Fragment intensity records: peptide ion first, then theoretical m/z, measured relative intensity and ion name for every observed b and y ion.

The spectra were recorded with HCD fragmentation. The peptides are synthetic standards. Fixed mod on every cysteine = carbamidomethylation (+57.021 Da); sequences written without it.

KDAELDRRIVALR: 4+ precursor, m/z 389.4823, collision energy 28
mz=175.119 int=23 = y1,
mz=295.203 int=209 = y7 3+,
mz=359.240 int=23 = y3,
mz=371.240 int=58 = y9 3+,
mz=414.254 int=12 = y10 3+,
mz=437.933 int=209 = y11 3+,
mz=442.301 int=47 = y7 2+,
mz=476.276 int=1000 = y12 3+

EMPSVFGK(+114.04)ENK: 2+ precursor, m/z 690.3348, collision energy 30
mz=147.113 int=40 = y1,
mz=261.090 int=80 = b2,
mz=261.156 int=50 = y2,
mz=390.198 int=30 = y3,
mz=418.717 int=10 = y6 2+,
mz=468.251 int=20 = y7 2+,
mz=544.244 int=10 = b5,
mz=560.293 int=1000 = y9 2+,
mz=625.814 int=20 = y10 2+,
mz=632.336 int=40 = y4,
mz=689.358 int=280 = y5,
mz=691.312 int=20 = b6,
mz=836.426 int=470 = y6,
mz=935.495 int=160 = y7,
mz=1022.527 int=210 = y8,
mz=1119.579 int=370 = y9

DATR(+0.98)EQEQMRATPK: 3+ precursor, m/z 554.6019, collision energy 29
mz=147.113 int=20 = y1,
mz=187.071 int=240 = b2,
mz=244.166 int=190 = y2,
mz=288.119 int=110 = b3,
mz=352.200 int=20 = y6 2+,
mz=416.229 int=40 = y7 2+,
mz=480.750 int=110 = y8 2+,
mz=544.779 int=320 = y9 2+,
mz=609.301 int=1000 = y10 2+,
mz=687.843 int=210 = y11 2+,
mz=703.392 int=20 = y6,
mz=738.367 int=300 = y12 2+,
mz=831.451 int=20 = y7,
mz=960.493 int=30 = y8,
mz=1088.552 int=20 = y9,
mz=1217.594 int=20 = y10

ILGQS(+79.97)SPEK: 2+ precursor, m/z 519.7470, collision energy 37
mz=147.113 int=600 = y1,
mz=227.175 int=280 = b2,
mz=276.155 int=90 = y2,
mz=284.197 int=50 = b3,
mz=373.208 int=1000 = y3,
mz=460.240 int=740 = y4,
mz=463.205 int=70 = y8 2+,
mz=627.239 int=60 = y5,
mz=812.319 int=480 = y7,
mz=925.403 int=150 = y8

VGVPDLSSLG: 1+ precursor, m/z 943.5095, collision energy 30
mz=157.097 int=20 = b2,
mz=189.123 int=40 = y2,
mz=256.166 int=110 = b3,
mz=276.155 int=30 = y3,
mz=353.218 int=40 = b4,
mz=363.187 int=40 = y4,
mz=468.245 int=80 = b5,
mz=476.271 int=50 = y5,
mz=581.329 int=210 = b6,
mz=668.361 int=80 = b7,
mz=688.351 int=1000 = y7,
mz=755.393 int=70 = b8,
mz=787.420 int=90 = y8,
mz=868.477 int=60 = b9

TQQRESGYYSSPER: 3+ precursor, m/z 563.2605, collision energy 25
mz=175.119 int=30 = y1,
mz=201.111 int=40 = y3 2+,
mz=230.114 int=150 = b2,
mz=244.627 int=30 = y4 2+,
mz=288.143 int=30 = y5 2+,
mz=365.678 int=30 = b6 2+,
mz=369.674 int=180 = y6 2+,
mz=394.188 int=60 = b7 2+,
mz=401.214 int=270 = y3,
mz=451.206 int=30 = y7 2+,
mz=475.720 int=200 = b8 2+,
mz=488.246 int=340 = y4,
mz=514.273 int=20 = b4,
mz=557.252 int=310 = b9 2+,
mz=575.278 int=1000 = y5,
mz=600.768 int=90 = b10 2+,
mz=643.316 int=30 = b5,
mz=665.805 int=70 = y11 2+,
mz=729.834 int=560 = y12 2+,
mz=730.348 int=510 = b6,
mz=738.342 int=520 = y6,
mz=787.369 int=210 = b7,
mz=793.863 int=40 = y13 2+,
mz=901.405 int=40 = y7,
mz=950.433 int=500 = b8,
mz=958.427 int=40 = y8,
mz=1113.496 int=50 = b9

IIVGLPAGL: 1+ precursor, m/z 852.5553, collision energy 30
mz=189.123 int=20 = y2,
mz=227.175 int=90 = b2,
mz=260.160 int=50 = y3,
mz=326.244 int=30 = b3,
mz=357.213 int=1000 = y4,
mz=383.265 int=400 = b4,
mz=470.297 int=40 = y5,
mz=496.349 int=60 = b5,
mz=626.387 int=20 = y7

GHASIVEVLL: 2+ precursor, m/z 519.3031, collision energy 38
mz=132.102 int=350 = y1,
mz=195.088 int=200 = b2,
mz=245.186 int=460 = y2,
mz=266.125 int=220 = b3,
mz=283.158 int=20 = b6 2+,
mz=347.680 int=10 = b7 2+,
mz=353.157 int=280 = b4,
mz=466.241 int=320 = b5,
mz=565.309 int=470 = b6,
mz=694.352 int=1000 = b7,
mz=793.420 int=270 = b8,
mz=906.504 int=20 = b9

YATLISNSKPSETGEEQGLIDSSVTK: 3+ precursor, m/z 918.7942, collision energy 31
mz=147.113 int=120 = y1,
mz=235.108 int=850 = b2,
mz=248.160 int=410 = y2,
mz=336.155 int=1000 = b3,
mz=347.229 int=130 = y3,
mz=434.261 int=200 = y4,
mz=449.239 int=350 = b4,
mz=521.293 int=350 = y5,
mz=562.324 int=120 = b5,
mz=636.320 int=240 = y6,
mz=649.356 int=40 = b6,
mz=850.430 int=40 = b8,
mz=862.488 int=90 = y8,
mz=888.929 int=190 = y17 2+,
mz=919.509 int=450 = y9,
mz=952.976 int=180 = y18 2+,
mz=978.525 int=30 = b9,
mz=996.492 int=100 = y19 2+,
mz=1047.568 int=360 = y10,
mz=1053.513 int=130 = y20 2+,
mz=1097.030 int=600 = y21 2+,
mz=1153.572 int=390 = y22 2+,
mz=1176.611 int=260 = y11,
mz=1210.114 int=70 = y23 2+,
mz=1260.637 int=170 = y24 2+,
mz=1291.653 int=40 = b12,
mz=1305.653 int=90 = y12,
mz=1362.675 int=160 = y13,
mz=1463.722 int=170 = y14,
mz=1592.765 int=50 = y15,
mz=1679.797 int=60 = y16,
mz=1776.850 int=540 = y17

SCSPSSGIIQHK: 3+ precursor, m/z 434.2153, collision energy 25
mz=147.113 int=30 = y1,
mz=248.070 int=260 = b2,
mz=263.161 int=40 = y4 2+,
mz=284.172 int=70 = y2,
mz=319.703 int=20 = y5 2+,
mz=335.102 int=50 = b3,
mz=348.214 int=30 = y6 2+,
mz=391.730 int=30 = y7 2+,
mz=412.230 int=60 = y3,
mz=435.246 int=80 = y8 2+,
mz=483.772 int=530 = y9 2+,
mz=525.314 int=210 = y4,
mz=527.288 int=1000 = y10 2+,
mz=607.303 int=60 = y11 2+,
mz=638.398 int=30 = y5,
mz=663.240 int=40 = b7,
mz=695.420 int=80 = y6,
mz=782.452 int=90 = y7,
mz=869.484 int=110 = y8,
mz=966.537 int=20 = y9

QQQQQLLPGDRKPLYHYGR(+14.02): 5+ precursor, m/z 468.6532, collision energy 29
mz=246.156 int=10 = y2,
mz=257.124 int=90 = b2,
mz=273.643 int=30 = y4 2+,
mz=385.183 int=60 = b3,
mz=401.896 int=20 = y9 3+,
mz=409.219 int=50 = y3,
mz=459.246 int=30 = y11 3+,
mz=491.597 int=1000 = y12 3+,
mz=513.242 int=50 = b4,
mz=524.290 int=10 = y8 2+,
mz=529.291 int=120 = y13 3+,
mz=546.278 int=40 = y4,
mz=602.341 int=20 = y9 2+,
mz=641.300 int=90 = b5,
mz=688.365 int=80 = y11 2+,
mz=709.342 int=30 = y5,
mz=736.891 int=240 = y12 2+,
mz=754.384 int=30 = b6,
mz=793.434 int=20 = y13 2+

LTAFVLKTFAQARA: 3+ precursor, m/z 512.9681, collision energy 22
mz=215.139 int=210 = b2,
mz=286.176 int=10 = b3,
mz=317.193 int=20 = y3,
mz=433.245 int=20 = b4,
mz=445.252 int=40 = y4,
mz=446.754 int=30 = y8 2+,
mz=503.296 int=130 = y9 2+,
mz=516.289 int=60 = y5,
mz=532.313 int=20 = b5,
mz=552.830 int=180 = y10 2+,
mz=626.364 int=320 = y11 2+,
mz=645.397 int=10 = b6,
mz=661.883 int=1000 = y12 2+,
mz=663.357 int=20 = y6,
mz=712.406 int=330 = y13 2+,
mz=764.405 int=40 = y7,
mz=892.500 int=10 = y8

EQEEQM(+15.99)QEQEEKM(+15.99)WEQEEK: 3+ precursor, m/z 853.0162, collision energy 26
mz=147.113 int=40 = y1,
mz=258.108 int=300 = b2,
mz=276.155 int=100 = y2,
mz=387.151 int=140 = b3,
mz=405.198 int=40 = y3,
mz=516.194 int=30 = b4,
mz=533.257 int=120 = y4,
mz=562.258 int=130 = y8 2+,
mz=626.779 int=160 = y9 2+,
mz=662.299 int=140 = y5,
mz=691.301 int=180 = y10 2+,
mz=755.330 int=390 = y11 2+,
mz=791.288 int=30 = b6,
mz=819.851 int=410 = y12 2+,
mz=848.378 int=140 = y6,
mz=883.881 int=640 = y13 2+,
mz=957.398 int=1000 = y14 2+,
mz=995.414 int=120 = y7,
mz=1012.896 int=380 = b15 2+,
mz=1021.427 int=710 = y15 2+,
mz=1076.925 int=190 = b16 2+,
mz=1085.949 int=660 = y16 2+,
mz=1141.447 int=140 = b17 2+,
mz=1150.470 int=920 = y17 2+